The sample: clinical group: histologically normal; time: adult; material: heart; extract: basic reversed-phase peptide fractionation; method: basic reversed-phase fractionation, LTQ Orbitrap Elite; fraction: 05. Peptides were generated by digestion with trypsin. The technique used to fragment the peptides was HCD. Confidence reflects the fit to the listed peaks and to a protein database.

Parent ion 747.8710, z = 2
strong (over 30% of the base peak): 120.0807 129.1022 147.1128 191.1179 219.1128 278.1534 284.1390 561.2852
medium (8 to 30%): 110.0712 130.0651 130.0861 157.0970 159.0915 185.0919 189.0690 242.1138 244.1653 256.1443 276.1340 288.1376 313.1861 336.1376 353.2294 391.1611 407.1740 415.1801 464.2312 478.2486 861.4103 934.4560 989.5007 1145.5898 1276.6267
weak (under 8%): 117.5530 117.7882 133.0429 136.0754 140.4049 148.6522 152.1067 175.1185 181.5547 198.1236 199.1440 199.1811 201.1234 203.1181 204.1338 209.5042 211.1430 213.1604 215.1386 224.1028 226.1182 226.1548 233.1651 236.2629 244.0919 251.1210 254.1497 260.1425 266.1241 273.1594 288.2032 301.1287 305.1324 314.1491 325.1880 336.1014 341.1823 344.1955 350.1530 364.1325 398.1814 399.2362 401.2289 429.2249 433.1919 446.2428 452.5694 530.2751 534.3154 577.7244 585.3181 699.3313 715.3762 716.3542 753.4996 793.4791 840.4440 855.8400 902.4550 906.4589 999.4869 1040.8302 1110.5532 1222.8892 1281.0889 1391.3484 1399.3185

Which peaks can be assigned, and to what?
147.11 y1, 278.15 y2, 464.23 y3, 561.29 y4, 861.41 y6, 989.50 y7, 1145.59 y9, 1276.63 y10, 219.11 b2, 350.15 b3, 407.17 b4, 934.46 b8, 129.10 y1-H2O, 130.09 y1-NH3, 260.14 y2-H2O, 191.12 a2, 906.46 a8, 157.10 GV internal, 189.07 MG internal, 256.14 WP-CO internal, 284.14 WP internal, 288.14 MGV internal, 301.13 NW internal, 336.14 FMG internal, 398.18 NWP internal, 399.24 GVKN internal, 415.18 PWM internal, 429.22 KNW internal, 120.08 imm(F), 159.09 imm(W)

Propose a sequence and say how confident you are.
AFMGVKNWPWMK
Assignment confidence: high
Other contenders: none close

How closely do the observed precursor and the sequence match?
Theory gives m/z 747.8729; the error is then -2.5 ppm.

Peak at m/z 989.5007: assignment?
The signal at m/z 989.5007 is annotated y7: the last 7 residues (KNWPWMK), charge 1+.

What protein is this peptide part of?
Myosin-6 (MYH6, P13533), residues 822 to 833; number of other genes with the same peptide: 1.

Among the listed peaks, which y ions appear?
y1, y2, y3, y4, y6, y7, y9 and y10.